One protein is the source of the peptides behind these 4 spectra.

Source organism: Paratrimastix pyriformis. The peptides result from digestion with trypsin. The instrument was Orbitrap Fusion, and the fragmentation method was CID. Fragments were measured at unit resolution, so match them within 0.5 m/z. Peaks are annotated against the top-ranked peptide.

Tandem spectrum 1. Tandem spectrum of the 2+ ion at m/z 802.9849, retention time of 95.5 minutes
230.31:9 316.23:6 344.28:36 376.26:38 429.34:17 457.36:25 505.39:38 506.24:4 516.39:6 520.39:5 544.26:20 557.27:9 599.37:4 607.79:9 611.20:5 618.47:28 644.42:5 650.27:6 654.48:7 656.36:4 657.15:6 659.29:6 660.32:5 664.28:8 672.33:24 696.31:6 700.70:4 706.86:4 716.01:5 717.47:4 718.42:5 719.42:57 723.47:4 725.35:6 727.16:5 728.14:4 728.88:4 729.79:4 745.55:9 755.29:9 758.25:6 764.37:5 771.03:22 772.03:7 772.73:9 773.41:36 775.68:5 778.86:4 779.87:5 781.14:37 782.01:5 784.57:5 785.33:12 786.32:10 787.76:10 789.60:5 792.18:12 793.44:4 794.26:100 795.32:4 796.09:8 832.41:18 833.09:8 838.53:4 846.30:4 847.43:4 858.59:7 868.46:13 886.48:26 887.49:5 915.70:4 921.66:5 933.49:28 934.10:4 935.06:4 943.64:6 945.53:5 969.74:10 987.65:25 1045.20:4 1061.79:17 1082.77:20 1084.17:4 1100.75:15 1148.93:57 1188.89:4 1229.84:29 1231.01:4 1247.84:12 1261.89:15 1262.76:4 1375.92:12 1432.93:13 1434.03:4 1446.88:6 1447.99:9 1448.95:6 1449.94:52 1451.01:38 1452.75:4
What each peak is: y1 +K(+229.16) = 376.26; y2 +E = 505.39; y3 +I = 618.47; y4 +T = 719.42; y5 +I = 832.41; y6 +T = 933.49; y7 +Q = 1061.79; y8 +S = 1148.93; y9 +L = 1261.89; b1 +(+229.16)-N = 344.28; b2 +L = 457.36; b3 +S = 544.26; b4 +Q = 672.33; b5 +T = 773.41; b6 +I = 886.48; b7 +T = 987.65; b8 +I = 1100.75; b9 +E = 1229.84; y6-18 = 915.70; b4-18 = 654.48; b6-18 = 868.46; b7-18 = 969.74; b8-18 = 1082.77; a1 = 316.23; a2 = 429.34; a3 = 516.39; a4 = 644.42; a5 = 745.55; a6 = 858.59; precursor-18(2+) = 794.26; y2+i = 506.24; b6+i = 887.49; b9+i = 1231.01; y9+i = 1262.76
Call: (+229.16)-NLSQTITIEK(+229.16) - 99%

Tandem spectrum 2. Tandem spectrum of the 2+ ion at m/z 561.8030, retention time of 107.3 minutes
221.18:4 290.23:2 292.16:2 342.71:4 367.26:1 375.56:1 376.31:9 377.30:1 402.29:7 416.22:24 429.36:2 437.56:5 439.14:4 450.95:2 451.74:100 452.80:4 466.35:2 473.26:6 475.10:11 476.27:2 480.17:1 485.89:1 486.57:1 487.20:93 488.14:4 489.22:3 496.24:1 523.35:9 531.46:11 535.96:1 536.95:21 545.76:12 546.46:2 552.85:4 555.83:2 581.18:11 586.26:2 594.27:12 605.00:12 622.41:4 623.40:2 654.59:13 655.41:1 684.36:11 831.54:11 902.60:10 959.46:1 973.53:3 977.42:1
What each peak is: y2 +AM = 221.18; y3 +A = 292.16; y4 +F = 439.14; y5 +F = 586.26; b2 +(+229.16)-HV = 466.35; b4 +AF = 684.36; b5 +F = 831.54; b5(2+) = 416.22; b6 +A = 902.60; b6(2+) = 451.74; b7 +A = 973.53; b7(2+) = 487.20; precursor-18(2+) = 552.85
Call: (+229.16)-HVAFFAAM - 99%

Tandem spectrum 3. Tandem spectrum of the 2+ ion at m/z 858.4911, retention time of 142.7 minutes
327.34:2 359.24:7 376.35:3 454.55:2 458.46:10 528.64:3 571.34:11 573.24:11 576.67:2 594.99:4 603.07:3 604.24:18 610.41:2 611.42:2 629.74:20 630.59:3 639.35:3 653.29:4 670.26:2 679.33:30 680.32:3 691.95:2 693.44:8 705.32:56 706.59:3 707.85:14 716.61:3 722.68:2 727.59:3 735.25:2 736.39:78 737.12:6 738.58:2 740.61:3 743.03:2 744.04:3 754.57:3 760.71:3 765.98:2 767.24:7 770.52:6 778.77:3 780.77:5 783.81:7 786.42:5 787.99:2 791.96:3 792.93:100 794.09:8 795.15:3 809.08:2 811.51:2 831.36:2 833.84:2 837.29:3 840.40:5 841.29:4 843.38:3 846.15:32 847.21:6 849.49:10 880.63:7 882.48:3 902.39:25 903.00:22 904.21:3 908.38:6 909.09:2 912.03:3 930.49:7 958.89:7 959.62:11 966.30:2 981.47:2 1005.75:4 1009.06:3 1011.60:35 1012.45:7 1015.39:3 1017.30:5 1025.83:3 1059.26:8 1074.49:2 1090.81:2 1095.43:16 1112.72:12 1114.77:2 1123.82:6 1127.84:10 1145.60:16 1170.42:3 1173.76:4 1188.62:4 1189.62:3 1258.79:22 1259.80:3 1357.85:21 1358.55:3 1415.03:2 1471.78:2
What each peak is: y4 = 359.24; y5 +V = 458.46; y6 +I = 571.34; y9 +SGA = 786.42; y11 +PQ = 1011.60; y12 +T = 1112.72; b4 = 604.24; b5 +T = 705.32; b7 +PQ = 930.49; b9 +SG = 1074.49; b10 +A = 1145.60; b11 +I = 1258.79; b12 +V = 1357.85; b14 +GG = 1471.78; a2 = 376.35; a7 = 902.39; precursor-18(2+) = 849.49; y11+i = 1012.45; b11+i = 1259.80
Call: (+229.16)-SSSLTPQSGAIVGGLL - 99%

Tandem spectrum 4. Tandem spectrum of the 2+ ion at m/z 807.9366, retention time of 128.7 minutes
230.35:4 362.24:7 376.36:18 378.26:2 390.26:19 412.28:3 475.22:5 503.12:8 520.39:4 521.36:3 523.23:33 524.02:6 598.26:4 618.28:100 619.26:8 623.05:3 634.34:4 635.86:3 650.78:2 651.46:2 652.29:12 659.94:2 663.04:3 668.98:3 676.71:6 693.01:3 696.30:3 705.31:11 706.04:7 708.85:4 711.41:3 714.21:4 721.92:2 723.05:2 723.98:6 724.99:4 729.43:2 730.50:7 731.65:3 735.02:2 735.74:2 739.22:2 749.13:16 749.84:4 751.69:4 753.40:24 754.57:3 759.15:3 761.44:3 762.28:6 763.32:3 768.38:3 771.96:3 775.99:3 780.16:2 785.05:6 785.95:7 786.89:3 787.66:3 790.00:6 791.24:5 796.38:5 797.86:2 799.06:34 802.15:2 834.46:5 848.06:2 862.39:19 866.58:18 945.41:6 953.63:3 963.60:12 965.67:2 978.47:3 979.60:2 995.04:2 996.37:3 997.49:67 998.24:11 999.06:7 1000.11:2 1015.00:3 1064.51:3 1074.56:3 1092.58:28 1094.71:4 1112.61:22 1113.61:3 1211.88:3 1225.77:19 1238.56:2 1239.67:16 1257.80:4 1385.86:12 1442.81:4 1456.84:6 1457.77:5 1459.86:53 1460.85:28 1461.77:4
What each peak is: y1 +K(+229.16) = 376.36; y2 +F = 523.23; y3 +E = 652.29; y4 +T = 753.40; y5 +L = 866.58; y6 +M = 997.49; y7 +D = 1112.61; y8 +L = 1225.77; b1 +(+229.16)-C(+57.02) = 390.26; b3 +LD = 618.28; b4 +M = 749.13; b5 +L = 862.39; b6 +T = 963.60; b7 +E = 1092.58; b8 +F = 1239.67; y3-18 = 634.34; b6-18 = 945.41; b7-18 = 1074.56; a1 = 362.24; a2 = 475.22; precursor-18(2+) = 799.06; b3+i = 619.26; y4+i = 754.57; y7+i = 1113.61
Call: (+229.16)-C(+57.02)LDMLTEFK(+229.16) - 99%

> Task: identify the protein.
Ubiquitinconjugating enzyme subfamily protein (PAPYR_6789, A0ABQ8UK41).

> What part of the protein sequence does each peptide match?
CLDMLTEFK (111-119), HVAFFAAM (447-454), NLSQTITIEK (1042-1051), SSSLTPQSGAIVGGLL (1089-1104).

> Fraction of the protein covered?
43 of the 1479 residues, or 3%.